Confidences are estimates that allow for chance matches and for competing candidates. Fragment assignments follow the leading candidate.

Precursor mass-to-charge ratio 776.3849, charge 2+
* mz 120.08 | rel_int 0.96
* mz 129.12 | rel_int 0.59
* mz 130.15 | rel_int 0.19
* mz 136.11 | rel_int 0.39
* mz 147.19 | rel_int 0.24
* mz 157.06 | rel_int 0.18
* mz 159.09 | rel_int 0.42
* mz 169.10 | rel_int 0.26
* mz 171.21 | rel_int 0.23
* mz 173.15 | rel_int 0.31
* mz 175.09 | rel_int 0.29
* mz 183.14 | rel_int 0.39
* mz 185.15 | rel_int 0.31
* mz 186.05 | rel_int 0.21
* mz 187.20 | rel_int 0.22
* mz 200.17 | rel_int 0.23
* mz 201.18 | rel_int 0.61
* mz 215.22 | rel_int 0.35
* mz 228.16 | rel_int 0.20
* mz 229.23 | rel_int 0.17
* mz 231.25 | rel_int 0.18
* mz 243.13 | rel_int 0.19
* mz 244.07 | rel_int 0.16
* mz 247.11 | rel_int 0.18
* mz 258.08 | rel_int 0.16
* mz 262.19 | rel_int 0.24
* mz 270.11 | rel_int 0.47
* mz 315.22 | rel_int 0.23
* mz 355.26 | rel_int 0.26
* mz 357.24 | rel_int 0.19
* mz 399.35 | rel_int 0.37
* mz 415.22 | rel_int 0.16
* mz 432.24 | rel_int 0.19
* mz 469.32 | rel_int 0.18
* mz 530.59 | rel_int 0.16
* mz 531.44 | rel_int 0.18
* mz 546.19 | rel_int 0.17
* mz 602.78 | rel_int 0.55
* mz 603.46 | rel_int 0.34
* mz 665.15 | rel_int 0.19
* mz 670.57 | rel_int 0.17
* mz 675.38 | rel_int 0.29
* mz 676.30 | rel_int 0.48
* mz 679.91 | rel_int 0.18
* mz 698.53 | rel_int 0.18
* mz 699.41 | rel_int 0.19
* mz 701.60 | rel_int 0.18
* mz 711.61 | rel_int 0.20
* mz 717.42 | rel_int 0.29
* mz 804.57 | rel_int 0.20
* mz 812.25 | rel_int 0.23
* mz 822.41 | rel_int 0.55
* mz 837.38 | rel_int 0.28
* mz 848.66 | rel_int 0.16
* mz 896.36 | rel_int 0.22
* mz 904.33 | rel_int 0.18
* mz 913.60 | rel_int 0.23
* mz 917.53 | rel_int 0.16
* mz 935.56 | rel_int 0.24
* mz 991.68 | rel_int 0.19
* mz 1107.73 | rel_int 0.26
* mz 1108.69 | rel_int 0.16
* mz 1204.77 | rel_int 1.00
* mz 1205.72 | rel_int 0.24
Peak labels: y10 (1204.77); immonium F (120.08); b2 (201.18); y10 2+ (602.78); y6 (822.41); y11 2+ (676.30); immonium Y (136.11); b2-H2O (183.14); y3 (399.35); a2 (173.15); y5 (675.38); y1 (175.09); y9 (1107.73); y7 (935.56); y2 (262.19); y10 isotope (1205.72); y1-H2O (157.06); y7-H2O (917.53); y9 isotope (1108.69)
Best match: EAFPGDIFYLHSR 99%
Formula: C73H102N18O20
Mass error: +2.2 ppm
Share of listed intensity explained: 43%
Residues whose order the peaks leave open: E1-A2, G5-D6, Y9-L10

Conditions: Organism of origin: Buchnera aphidicola str. APS (Acyrthosiphon pisum). Conditions of this sample: strain: APS (symbiont of Acyrthosiphon pisum); material: Buchnera cells isolated from pea aphids; host: Acyrthosiphon pisum line LSR1, 4th instar. The digest was prepared with trypsin. The instrument used was Orbitrap Fusion. Expect fragment mass errors of up to 0.5 m/z.